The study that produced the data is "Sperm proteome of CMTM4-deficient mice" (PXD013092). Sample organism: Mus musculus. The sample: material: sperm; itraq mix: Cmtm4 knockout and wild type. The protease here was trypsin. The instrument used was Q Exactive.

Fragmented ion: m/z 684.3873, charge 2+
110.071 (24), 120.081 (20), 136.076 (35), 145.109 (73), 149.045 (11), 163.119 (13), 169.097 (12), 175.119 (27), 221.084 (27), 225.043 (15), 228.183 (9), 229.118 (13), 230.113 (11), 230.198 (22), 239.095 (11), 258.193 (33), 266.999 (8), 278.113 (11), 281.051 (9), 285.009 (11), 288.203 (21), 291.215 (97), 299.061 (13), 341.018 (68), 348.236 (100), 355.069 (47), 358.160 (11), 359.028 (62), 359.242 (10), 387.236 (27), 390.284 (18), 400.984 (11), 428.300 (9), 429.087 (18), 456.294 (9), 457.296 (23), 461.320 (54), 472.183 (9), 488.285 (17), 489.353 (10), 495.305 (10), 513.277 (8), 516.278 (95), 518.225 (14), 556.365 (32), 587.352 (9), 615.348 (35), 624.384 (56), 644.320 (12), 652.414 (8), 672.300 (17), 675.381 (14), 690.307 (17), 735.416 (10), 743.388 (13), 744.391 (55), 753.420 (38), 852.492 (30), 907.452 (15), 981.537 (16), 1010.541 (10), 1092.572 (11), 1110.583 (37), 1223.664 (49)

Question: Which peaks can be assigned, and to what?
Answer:
* 291.22 = y1 +K(itraq4)
* 348.24 = y2 +G
* 461.32 = y3 +L
* 624.38 = y4 +Y
* 753.42 = y5 +E
* 852.49 = y6 +V
* 981.54 = y7 +E
* 1110.58 = y8 +E
* 258.19 = b1 +(itraq4)-L
* 387.24 = b2 +E
* 516.28 = b3 +E
* 615.35 = b4 +V
* 744.39 = b5 +E
* 907.45 = b6 +Y
* 735.42 = y5-H2O
* 1092.57 = y8-H2O
* 230.20 = a1
* 359.24 = a2
* 488.29 = a3
* 587.35 = a4
* 675.38 = parent-H2O^2+
* 229.12 = internal EV
* 358.16 = internal EEV
* 136.08 = immonium Y
* 145.11 = whole tag

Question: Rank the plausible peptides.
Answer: (itraq4)-LEEVEYLGK(itraq4)
Estimated confidence: 99%
Other contenders: none in contention

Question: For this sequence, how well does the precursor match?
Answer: The theoretical m/z is 684.3867, which gives an error of +0.9 ppm.

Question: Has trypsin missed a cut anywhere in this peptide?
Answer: None were missed.

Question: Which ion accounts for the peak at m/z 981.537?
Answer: m/z 981.537 is identified as y7, representing the last 7 residues (EVEYLGK), charge 1+.